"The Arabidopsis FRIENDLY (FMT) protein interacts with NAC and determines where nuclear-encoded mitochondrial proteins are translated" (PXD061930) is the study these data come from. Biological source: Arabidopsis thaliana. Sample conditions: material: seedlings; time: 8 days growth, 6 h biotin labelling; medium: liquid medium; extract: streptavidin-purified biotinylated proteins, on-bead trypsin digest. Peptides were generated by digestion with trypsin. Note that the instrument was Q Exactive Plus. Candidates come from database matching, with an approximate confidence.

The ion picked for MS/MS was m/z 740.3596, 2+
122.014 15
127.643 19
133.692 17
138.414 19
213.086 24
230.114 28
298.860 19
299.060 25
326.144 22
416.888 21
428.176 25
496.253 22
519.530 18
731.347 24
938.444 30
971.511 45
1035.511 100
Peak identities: 938.444 y9, 1035.511 y10, 230.114 b2, 971.511 y10-CH4SO, 213.086 b2-NH3, 326.144 b3-H2O, 428.176 b4-NH3, 731.347 precursor-H2O^2
Plausible peptides:
1. QTNTPATSTINM[Oxidation]GK, probability 60%
Neutral mass: 1478.705 Da